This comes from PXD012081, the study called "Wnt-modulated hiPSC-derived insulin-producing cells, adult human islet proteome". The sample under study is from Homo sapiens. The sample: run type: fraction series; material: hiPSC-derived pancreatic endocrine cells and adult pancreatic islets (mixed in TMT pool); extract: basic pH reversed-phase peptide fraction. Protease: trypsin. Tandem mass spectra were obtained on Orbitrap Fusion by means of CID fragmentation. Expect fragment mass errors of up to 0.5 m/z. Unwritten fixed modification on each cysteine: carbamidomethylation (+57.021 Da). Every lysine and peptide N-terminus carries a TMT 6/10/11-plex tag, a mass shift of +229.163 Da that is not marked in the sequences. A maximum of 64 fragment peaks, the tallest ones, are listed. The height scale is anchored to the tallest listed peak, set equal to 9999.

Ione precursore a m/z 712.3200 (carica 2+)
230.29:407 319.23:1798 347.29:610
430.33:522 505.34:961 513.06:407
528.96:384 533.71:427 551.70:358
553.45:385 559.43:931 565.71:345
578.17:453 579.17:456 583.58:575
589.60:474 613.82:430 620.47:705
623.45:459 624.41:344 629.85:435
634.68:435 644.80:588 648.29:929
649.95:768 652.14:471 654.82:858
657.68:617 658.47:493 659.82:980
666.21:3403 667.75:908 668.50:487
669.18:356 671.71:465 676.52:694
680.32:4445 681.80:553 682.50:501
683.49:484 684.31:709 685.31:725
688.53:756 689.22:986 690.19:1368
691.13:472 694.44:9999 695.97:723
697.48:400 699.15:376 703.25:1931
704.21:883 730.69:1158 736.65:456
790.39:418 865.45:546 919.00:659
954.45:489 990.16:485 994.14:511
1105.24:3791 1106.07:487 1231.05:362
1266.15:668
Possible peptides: {"EAECAEADSGR": "99%"}
Mods: only the fixed ones | Chemical formula: C52[13C]4H91N16[15N]O24S | Precursor error: +0.4 ppm | Matched intensity: 19% | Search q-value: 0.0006 | Neutral mass: 1422.625 Da | Order not fixed by the main ion series: E1-A2, C4-A5, A7-D8, S9-R11
Explained peaks:
230.29:407 [none] 319.23:1798 [y3+] 347.29:610 [none]
430.33:522 [b2+] 505.34:961 [y5+] 513.06:407 [none]
528.96:384 [none] 533.71:427 [none] 551.70:358 [none]
553.45:385 [none] 559.43:931 [b3+] 565.71:345 [none]
578.17:453 [none] 579.17:456 [none] 583.58:575 [none]
589.60:474 [none] 613.82:430 [none] 620.47:705 [none]
623.45:459 [none] 624.41:344 [none] 629.85:435 [none]
634.68:435 [none] 644.80:588 [none] 648.29:929 [none]
649.95:768 [none] 652.14:471 [none] 654.82:858 [none]
657.68:617 [none] 658.47:493 [none] 659.82:980 [none]
666.21:3403 [none] 667.75:908 [none] 668.50:487 [none]
669.18:356 [none] 671.71:465 [none] 676.52:694 [none]
680.32:4445 [none] 681.80:553 [none] 682.50:501 [none]
683.49:484 [none] 684.31:709 [none] 685.31:725 [none]
688.53:756 [none] 689.22:986 [none] 690.19:1368 [none]
691.13:472 [none] 694.44:9999 [none] 695.97:723 [none]
697.48:400 [none] 699.15:376 [none] 703.25:1931 [precursor-H2O++]
704.21:883 [none] 730.69:1158 [none] 736.65:456 [none]
790.39:418 [b5+] 865.45:546 [y8+] 919.00:659 [none]
954.45:489 [none] 990.16:485 [none] 994.14:511 [none]
1105.24:3791 [b8+] 1106.07:487 [b8+ iso1] 1231.05:362 [none]
1266.15:668 [none]